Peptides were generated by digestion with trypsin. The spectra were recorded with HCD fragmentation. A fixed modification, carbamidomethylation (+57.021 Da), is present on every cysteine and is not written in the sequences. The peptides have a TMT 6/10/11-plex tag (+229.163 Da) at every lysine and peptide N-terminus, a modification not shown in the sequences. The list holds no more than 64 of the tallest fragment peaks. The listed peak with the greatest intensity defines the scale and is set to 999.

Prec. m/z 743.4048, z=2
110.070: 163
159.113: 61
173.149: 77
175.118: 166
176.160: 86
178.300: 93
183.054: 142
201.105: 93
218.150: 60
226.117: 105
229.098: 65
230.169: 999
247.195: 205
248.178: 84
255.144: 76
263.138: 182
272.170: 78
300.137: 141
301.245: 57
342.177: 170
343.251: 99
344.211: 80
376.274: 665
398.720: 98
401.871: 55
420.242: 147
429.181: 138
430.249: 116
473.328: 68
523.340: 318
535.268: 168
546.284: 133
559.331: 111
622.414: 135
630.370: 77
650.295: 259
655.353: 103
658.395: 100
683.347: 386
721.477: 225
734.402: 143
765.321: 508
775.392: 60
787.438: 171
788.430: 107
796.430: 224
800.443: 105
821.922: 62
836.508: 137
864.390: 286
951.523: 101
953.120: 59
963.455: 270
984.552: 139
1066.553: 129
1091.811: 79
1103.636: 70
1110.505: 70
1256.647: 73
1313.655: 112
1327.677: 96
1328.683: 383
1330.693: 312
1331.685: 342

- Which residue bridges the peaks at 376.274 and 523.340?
  The difference is 147.066, which corresponds to phenylalanine (F), residue mass 147.068.

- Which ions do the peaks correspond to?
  [(376.274, "y1 +K"), (523.340, "y2 +F"), (622.414, "y3 +V"), (721.477, "y4 +V"), (836.508, "y5 +D"), (951.523, "y6 +D"), (1066.553, "y7 +D"), (420.242, "b1 +W[+3.9949]"), (535.268, "b2 +D"), (650.295, "b3 +D"), (765.321, "b4 +D"), (864.390, "b5 +V"), (963.455, "b6 +V"), (230.169, "tag ion")]

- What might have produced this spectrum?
  1. W[+3.9949]DDDVVFK (confidence 90%)

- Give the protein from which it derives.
  Spliceosome-associated protein CWC15 homolog (CWC15, Q9P013, Homo sapiens), residues 188 to 195; the same sequence is also encoded elsewhere (other genes: 1).

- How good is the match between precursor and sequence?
  The mass error is +2.3 ppm, as the calculated m/z is 743.4031.

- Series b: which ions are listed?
  b1, b2, b3, b4, b5 and b6.